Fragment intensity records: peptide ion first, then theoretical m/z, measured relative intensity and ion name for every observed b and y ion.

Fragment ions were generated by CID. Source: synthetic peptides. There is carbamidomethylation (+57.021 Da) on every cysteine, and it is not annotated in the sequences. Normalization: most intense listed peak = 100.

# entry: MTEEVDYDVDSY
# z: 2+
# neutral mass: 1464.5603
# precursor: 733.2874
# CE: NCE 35
| Product m/z | intensity | annotation |
| ----- | ----- | ----- |
| 233.095 | 3 | b2+ |
| 269.113 | 8 | y2+ |
| 362.138 | 3 | b3+ |
| 384.140 | 16 | y3+ |
| 483.209 | 7 | y4+ |
| 491.181 | 11 | b4+ |
| 590.249 | 64 | b5+ |
| 598.235 | 65 | y5+ |
| 705.276 | 100 | b6+ |
| 761.299 | 22 | y6+ |
| 868.339 | 71 | b7+ |
| 876.326 | 79 | y7+ |
| 975.394 | 8 | y8+ |
| 983.366 | 16 | b8+ |
| 1082.435 | 28 | b9+ |
| 1104.437 | 4 | y9+ |
| 1197.462 | 14 | b10+ |
| 1233.479 | 1 | y10+ |
| 1284.494 | 24 | b11+ |
| 1334.527 | 1 | y11+ |
$$$$

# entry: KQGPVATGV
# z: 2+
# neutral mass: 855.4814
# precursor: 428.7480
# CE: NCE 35
| Product m/z | intensity | annotation |
| ----- | ----- | ----- |
| 175.108 | 45 | y2+ |
| 206.121 | 1 | b4++ |
| 257.161 | 12 | b2+ |
| 276.155 | 62 | y3+ |
| 291.174 | 1 | b6++ |
| 314.182 | 5 | b3+ |
| 341.698 | 5 | b7++ |
| 347.193 | 48 | y4+ |
| 370.208 | 100 | b8++ |
| 411.235 | 23 | b4+ |
| 446.261 | 2 | y5+ |
| 510.303 | 57 | b5+ |
| 543.314 | 9 | y6+ |
| 581.341 | 89 | b6+ |
| 600.335 | 35 | y7+ |
| 682.388 | 97 | b7+ |
| 728.394 | 1 | y8+ |
| 739.410 | 45 | b8+ |
$$$$

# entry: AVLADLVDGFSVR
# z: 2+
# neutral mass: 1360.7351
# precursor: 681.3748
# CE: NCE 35
| Product m/z | intensity | annotation |
| ----- | ----- | ----- |
| 274.187 | 8 | y2+ |
| 284.197 | 10 | b3+ |
| 355.234 | 10 | b4+ |
| 361.219 | 42 | y3+ |
| 390.206 | 1 | y7++ |
| 470.261 | 14 | b5+ |
| 504.261 | 1 | y9++ |
| 508.288 | 15 | y4+ |
| 539.780 | 2 | y10++ |
| 565.309 | 100 | y5+ |
| 583.345 | 49 | b6+ |
| 596.322 | 50 | y11++ |
| 645.856 | 1 | y12++ |
| 682.413 | 1 | b7+ |
| 779.405 | 77 | y7+ |
| 797.440 | 27 | b8+ |
| 854.462 | 10 | b9+ |
| 892.489 | 24 | y8+ |
| 1001.530 | 39 | b10+ |
| 1007.516 | 40 | y9+ |
| 1078.553 | 26 | y10+ |
| 1088.562 | 11 | b11+ |
| 1187.631 | 4 | b12+ |
| 1191.637 | 11 | y11+ |
$$$$

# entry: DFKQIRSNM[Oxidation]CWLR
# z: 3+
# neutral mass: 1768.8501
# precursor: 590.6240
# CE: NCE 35
| Product m/z | intensity | annotation |
| ----- | ----- | ----- |
| 175.119 | 1 | y1+ |
| 196.102 | 1 | b3++ |
| 260.132 | 1 | b4++ |
| 263.103 | 2 | b2+ |
| 288.203 | 1 | y2+ |
| 317.660 | 1 | y4++ |
| 391.178 | 2 | y5++ |
| 391.198 | 2 | b3+ |
| 394.724 | 1 | b6++ |
| 438.240 | 1 | b7++ |
| 448.199 | 1 | y6++ |
| 474.282 | 2 | y3+ |
| 491.715 | 3 | y7++ |
| 495.262 | 1 | b8++ |
| 519.256 | 6 | b4+ |
| 569.766 | 100 | y8++ |
| 626.308 | 22 | y9++ |
| 632.340 | 2 | b5+ |
| 634.313 | 4 | y4+ |
| 648.795 | 1 | b10++ |
| 690.337 | 66 | y10++ |
| 741.834 | 2 | b11++ |
| 754.385 | 47 | y11++ |
| 781.348 | 1 | y5+ |
| 788.441 | 1 | b6+ |
| 798.377 | 2 | b12++ |
| 827.919 | 1 | y12++ |
| 875.473 | 1 | b7+ |
| 895.391 | 1 | y6+ |
| 982.423 | 1 | y7+ |
| 989.516 | 1 | b8+ |
| 1136.552 | 1 | b9+ |
| 1138.524 | 1 | y8+ |
$$$$

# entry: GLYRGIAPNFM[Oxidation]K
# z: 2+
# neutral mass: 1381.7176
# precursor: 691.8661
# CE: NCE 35
| Product m/z | intensity | annotation |
| ----- | ----- | ----- |
| 294.148 | 1 | y2+ |
| 334.176 | 1 | b3+ |
| 362.178 | 1 | y6++ |
| 366.214 | 1 | b7++ |
| 414.740 | 1 | b8++ |
| 441.217 | 1 | y3+ |
| 447.231 | 1 | y8++ |
| 471.761 | 1 | b9++ |
| 490.277 | 1 | b4+ |
| 525.282 | 1 | y9++ |
| 545.296 | 5 | b10++ |
| 547.299 | 1 | b5+ |
| 555.260 | 1 | y4+ |
| 606.813 | 1 | y10++ |
| 618.813 | 1 | b11++ |
| 652.312 | 6 | y5+ |
| 660.383 | 100 | b6+ |
| 663.355 | 1 | y11++ |
| 723.349 | 2 | y6+ |
| 731.420 | 11 | b7+ |
| 828.473 | 1 | b8+ |
| 836.433 | 1 | y7+ |
| 893.455 | 1 | y8+ |
| 942.516 | 2 | b9+ |
| 1049.556 | 1 | y9+ |
| 1089.584 | 4 | b10+ |
| 1212.619 | 1 | y10+ |
| 1236.619 | 2 | b11+ |
$$$$

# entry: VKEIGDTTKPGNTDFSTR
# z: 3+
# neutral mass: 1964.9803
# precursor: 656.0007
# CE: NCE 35
| Product m/z | intensity | annotation |
| ----- | ----- | ----- |
| 228.171 | 5 | b2+ |
| 264.163 | 1 | b5++ |
| 276.167 | 1 | y2+ |
| 313.151 | 1 | y5++ |
| 321.676 | 1 | b6++ |
| 357.213 | 8 | b3+ |
| 363.199 | 1 | y3+ |
| 372.200 | 1 | b7++ |
| 449.207 | 1 | y8++ |
| 470.297 | 4 | b4+ |
| 486.772 | 1 | b9++ |
| 497.733 | 14 | y9++ |
| 510.267 | 10 | y4+ |
| 527.319 | 2 | b5+ |
| 535.298 | 1 | b10++ |
| 561.781 | 4 | y10++ |
| 563.809 | 1 | b11++ |
| 612.304 | 3 | y11++ |
| 625.294 | 4 | y5+ |
| 642.346 | 6 | b6+ |
| 671.354 | 1 | b13++ |
| 720.342 | 9 | y13++ |
| 726.342 | 2 | y6+ |
| 728.868 | 5 | b14++ |
| 743.393 | 1 | b7+ |
| 805.394 | 45 | y15++ |
| 840.385 | 1 | y7+ |
| 844.441 | 3 | b8+ |
| 845.918 | 1 | b16++ |
| 869.916 | 100 | y16++ |
| 896.442 | 1 | b17++ |
| 897.406 | 2 | y8+ |
| 933.963 | 2 | y17++ |
| 972.536 | 5 | b9+ |
| 994.459 | 24 | y9+ |
| 1069.589 | 1 | b10+ |
| 1122.554 | 1 | y10+ |
| 1126.610 | 1 | b11+ |
| 1223.601 | 1 | y11+ |
| 1240.653 | 1 | b12+ |
| 1324.649 | 1 | y12+ |
| 1496.698 | 1 | y14+ |
$$$$

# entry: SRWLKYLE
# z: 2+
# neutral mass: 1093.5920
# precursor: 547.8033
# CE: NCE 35
| Product m/z | intensity | annotation |
| ----- | ----- | ----- |
| 244.140 | 8 | b2+ |
| 261.145 | 26 | y2+ |
| 272.156 | 1 | b4++ |
| 276.655 | 1 | y4++ |
| 333.197 | 1 | y5++ |
| 336.203 | 1 | b5++ |
| 417.735 | 25 | b6++ |
| 424.208 | 10 | y3+ |
| 426.237 | 1 | y6++ |
| 430.220 | 10 | b3+ |
| 474.277 | 94 | b7++ |
| 504.287 | 1 | y7++ |
| 543.304 | 8 | b4+ |
| 552.303 | 1 | y4+ |
| 665.387 | 2 | y5+ |
| 671.399 | 100 | b5+ |
| 834.462 | 40 | b6+ |
| 851.466 | 7 | y6+ |
| 947.546 | 7 | b7+ |
| 1007.567 | 1 | y7+ |
$$$$

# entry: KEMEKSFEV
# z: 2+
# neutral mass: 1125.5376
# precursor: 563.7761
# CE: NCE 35
| Product m/z | intensity | annotation |
| ----- | ----- | ----- |
| 247.129 | 7 | y2+ |
| 258.145 | 8 | b2+ |
| 305.166 | 1 | y5++ |
| 367.181 | 1 | b6++ |
| 389.185 | 17 | b3+ |
| 394.197 | 4 | y3+ |
| 435.207 | 2 | y7++ |
| 440.715 | 5 | b7++ |
| 481.229 | 5 | y4+ |
| 505.237 | 100 | b8++ |
| 518.228 | 31 | b4+ |
| 609.324 | 16 | y5+ |
| 646.323 | 28 | b5+ |
| 733.355 | 7 | b6+ |
| 738.367 | 15 | y6+ |
| 869.407 | 60 | y7+ |
| 880.423 | 28 | b7+ |
| 998.450 | 81 | y8+ |
| 1009.466 | 7 | b8+ |
$$$$

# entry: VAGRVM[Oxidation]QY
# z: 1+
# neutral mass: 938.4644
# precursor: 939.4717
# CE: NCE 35
| Product m/z | intensity | annotation |
| ----- | ----- | ----- |
| 310.140 | 5 | y2+ |
| 384.235 | 49 | b4+ |
| 457.175 | 28 | y3+ |
| 483.304 | 22 | b5+ |
| 556.244 | 15 | y4+ |
| 630.339 | 23 | b6+ |
| 712.345 | 99 | y5+ |
| 758.398 | 100 | b7+ |
| 769.366 | 25 | y6+ |
| 840.403 | 82 | y7+ |
$$$$

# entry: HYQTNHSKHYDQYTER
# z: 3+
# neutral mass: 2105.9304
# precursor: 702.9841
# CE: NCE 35
| Product m/z | intensity | annotation |
| ----- | ----- | ----- |
| 215.098 | 1 | b3++ |
| 265.622 | 1 | b4++ |
| 301.130 | 39 | b2+ |
| 304.162 | 1 | y2+ |
| 391.172 | 6 | b6++ |
| 405.209 | 4 | y3+ |
| 406.183 | 2 | y6++ |
| 429.188 | 3 | b3+ |
| 434.688 | 6 | b7++ |
| 487.714 | 5 | y7++ |
| 498.736 | 20 | b8++ |
| 530.236 | 5 | b4+ |
| 556.244 | 80 | y8++ |
| 567.265 | 3 | b9++ |
| 568.273 | 11 | y4+ |
| 620.291 | 14 | y9++ |
| 644.279 | 14 | b5+ |
| 648.797 | 38 | b10++ |
| 663.807 | 28 | y10++ |
| 696.331 | 33 | y5+ |
| 706.311 | 1 | b11++ |
| 732.337 | 15 | y11++ |
| 770.340 | 6 | b12++ |
| 781.338 | 14 | b6+ |
| 789.358 | 8 | y12++ |
| 811.358 | 27 | y6+ |
| 839.882 | 30 | y13++ |
| 868.370 | 12 | b7+ |
| 902.395 | 5 | b14++ |
| 903.911 | 63 | y14++ |
| 966.917 | 32 | b15++ |
| 974.421 | 49 | y7+ |
| 985.443 | 100 | y15++ |
| 996.465 | 30 | b8+ |
| 1111.480 | 43 | y8+ |
| 1239.575 | 6 | y9+ |
| 1326.607 | 2 | y10+ |
| 1411.614 | 1 | b11+ |
| 1463.666 | 1 | y11+ |
$$$$

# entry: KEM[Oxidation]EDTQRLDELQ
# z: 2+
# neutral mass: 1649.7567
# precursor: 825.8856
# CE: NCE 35
| Product m/z | intensity | annotation |
| ----- | ----- | ----- |
| 258.145 | 2 | b2+ |
| 260.160 | 3 | y2+ |
| 387.211 | 1 | y6++ |
| 389.203 | 3 | y3+ |
| 405.180 | 1 | b3+ |
| 451.241 | 1 | y7++ |
| 504.230 | 1 | y4+ |
| 517.732 | 1 | b8++ |
| 534.223 | 2 | b4+ |
| 559.278 | 1 | y9++ |
| 574.274 | 3 | b9++ |
| 617.314 | 2 | y5+ |
| 623.799 | 2 | y10++ |
| 631.788 | 37 | b10++ |
| 649.250 | 20 | b5+ |
| 696.309 | 33 | b11++ |
| 750.297 | 2 | b6+ |
| 752.851 | 100 | b12++ |
| 761.838 | 11 | y12++ |
| 773.415 | 9 | y6+ |
| 878.356 | 3 | b7+ |
| 901.474 | 4 | y7+ |
| 1002.521 | 44 | y8+ |
| 1034.457 | 5 | b8+ |
| 1117.548 | 14 | y9+ |
| 1147.541 | 5 | b9+ |
| 1246.591 | 7 | y10+ |
| 1262.568 | 16 | b10+ |
| 1391.611 | 4 | b11+ |
| 1393.626 | 9 | y11+ |
| 1504.695 | 7 | b12+ |
| 1522.669 | 7 | y12+ |
$$$$

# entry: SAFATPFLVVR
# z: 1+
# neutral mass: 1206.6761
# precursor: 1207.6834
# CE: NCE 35
| Product m/z | intensity | annotation |
| ----- | ----- | ----- |
| 373.256 | 9 | y3+ |
| 377.182 | 4 | b4+ |
| 478.230 | 10 | b5+ |
| 486.340 | 28 | y4+ |
| 575.282 | 1 | b6+ |
| 633.408 | 15 | y5+ |
| 722.351 | 7 | b7+ |
| 730.461 | 100 | y6+ |
| 831.509 | 29 | y7+ |
| 835.435 | 18 | b8+ |
| 902.546 | 26 | y8+ |
| 934.503 | 22 | b9+ |
| 1033.572 | 17 | b10+ |
| 1049.614 | 21 | y9+ |
| 1120.651 | 7 | y10+ |
$$$$

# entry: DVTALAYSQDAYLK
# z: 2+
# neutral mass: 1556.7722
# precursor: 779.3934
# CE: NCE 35
| Product m/z | intensity | annotation |
| ----- | ----- | ----- |
| 260.197 | 7 | y2+ |
| 316.150 | 2 | b3+ |
| 387.187 | 8 | b4+ |
| 423.260 | 24 | y3+ |
| 494.243 | 7 | y8++ |
| 494.297 | 7 | y4+ |
| 500.271 | 19 | b5+ |
| 529.761 | 1 | y9++ |
| 571.309 | 39 | b6+ |
| 586.303 | 1 | y10++ |
| 609.324 | 17 | y5+ |
| 621.822 | 3 | y11++ |
| 672.346 | 15 | y12++ |
| 734.372 | 37 | b7+ |
| 737.383 | 28 | y6+ |
| 821.404 | 17 | b8+ |
| 824.415 | 68 | y7+ |
| 949.463 | 7 | b9+ |
| 987.478 | 100 | y8+ |
| 1058.515 | 74 | y9+ |
| 1064.490 | 7 | b10+ |
| 1135.527 | 29 | b11+ |
| 1171.599 | 20 | y10+ |
| 1242.636 | 5 | y11+ |
| 1298.590 | 23 | b12+ |
| 1343.684 | 2 | y12+ |
| 1411.674 | 21 | b13+ |
$$$$